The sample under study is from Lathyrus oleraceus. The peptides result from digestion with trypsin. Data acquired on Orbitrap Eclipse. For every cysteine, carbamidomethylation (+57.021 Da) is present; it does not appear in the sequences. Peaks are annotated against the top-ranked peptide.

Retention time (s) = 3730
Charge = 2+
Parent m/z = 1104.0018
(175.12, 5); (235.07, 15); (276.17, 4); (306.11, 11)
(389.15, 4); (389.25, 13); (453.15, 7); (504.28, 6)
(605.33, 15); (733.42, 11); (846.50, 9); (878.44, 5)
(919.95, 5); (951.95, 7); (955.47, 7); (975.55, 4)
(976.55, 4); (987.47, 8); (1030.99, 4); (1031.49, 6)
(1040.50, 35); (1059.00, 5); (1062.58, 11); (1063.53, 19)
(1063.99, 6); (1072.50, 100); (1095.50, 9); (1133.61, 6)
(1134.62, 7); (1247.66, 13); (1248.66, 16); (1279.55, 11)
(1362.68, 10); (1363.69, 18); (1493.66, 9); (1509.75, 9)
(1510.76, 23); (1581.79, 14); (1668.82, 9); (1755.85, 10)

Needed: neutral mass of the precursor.
It comes to 2205.989 Da, via (m/z − 1.00728) × 2.

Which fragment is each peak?
175.12 -> y1, 276.17 -> y2, 389.25 -> y3, 504.28 -> y4, 605.33 -> y5, 733.42 -> y6, 846.50 -> y7, 975.55 -> y8, 1062.58 -> y9, 1133.61 -> y10, 1247.66 -> y11, 1362.68 -> y12, 1509.75 -> y13, 235.07 -> b2, 306.11 -> b3, 453.15 -> b4, 389.15 -> b4-CH4SO, 1095.50 -> precursor-NH3(2+), 976.55 -> y8 13C, 1134.62 -> y10 13C, 1248.66 -> y11 13C

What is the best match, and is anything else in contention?
M(ox)SAM(ox)SSAFDNASELKTDLTR (confidence 99%)

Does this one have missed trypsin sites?
Cleavage did not occur after K15; the total is 1.

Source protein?
ATP synthase gamma chain, chloroplastic (ATPC, P28552, Pisum sativum), residues 330 to 349; number of other genes with the same peptide: 1.